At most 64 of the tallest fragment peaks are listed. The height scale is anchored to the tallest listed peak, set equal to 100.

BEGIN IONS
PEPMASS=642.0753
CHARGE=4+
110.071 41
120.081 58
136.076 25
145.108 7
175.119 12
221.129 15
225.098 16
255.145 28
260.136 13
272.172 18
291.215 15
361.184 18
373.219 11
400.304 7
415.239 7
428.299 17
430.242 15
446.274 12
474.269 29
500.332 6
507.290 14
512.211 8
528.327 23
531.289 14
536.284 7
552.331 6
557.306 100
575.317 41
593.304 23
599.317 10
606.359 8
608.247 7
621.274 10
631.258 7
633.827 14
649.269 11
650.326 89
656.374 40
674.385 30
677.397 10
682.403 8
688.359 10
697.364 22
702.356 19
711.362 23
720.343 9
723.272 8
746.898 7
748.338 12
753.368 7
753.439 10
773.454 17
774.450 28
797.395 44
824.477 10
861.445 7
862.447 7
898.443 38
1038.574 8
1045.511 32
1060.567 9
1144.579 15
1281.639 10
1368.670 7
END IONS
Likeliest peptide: [iTRAQ4plex]-DTLTVVTADHSHVFTFGGYTPR, 0.99
Modifications: an iTRAQ 4-plex tag on the N-terminus
Molecular formula: C113[13C]3H173N30[15N]O35
Share of listed intensity explained: 72%
Bonds covered: 19 of 21
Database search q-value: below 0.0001
Neutral mass: 2564.272 Da
Identified fragments: H immonium 110.071, F immonium 120.081, Y immonium 136.076, intact tag 145.108, y1 175.119, HS internal 225.098, y2-NH3 255.145, b1 260.136, y2 272.172, b2 361.184, y3 373.219, a3 446.274, b3 474.269, y4 536.284, b4-H2O 557.306, b4 575.317, y5 593.304, b10++ 599.317, b11-H2O++ 633.827, y6 650.326, b5-H2O 656.374, b5 674.385, b12-H2O++ 702.356, b12++ 711.362, y13++ 753.368, b6 773.454, y7 797.395, y8 898.443, y9 1045.511, b9 1060.567, y10 1144.579, y11 1281.639, y12 1368.670

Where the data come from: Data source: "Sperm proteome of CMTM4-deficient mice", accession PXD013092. The biological material was derived from Mus musculus. Sample details: material: sperm; itraq mix: Cmtm4 knockout and wild type. Cleaved with trypsin. Tandem mass spectra were obtained on Q Exactive.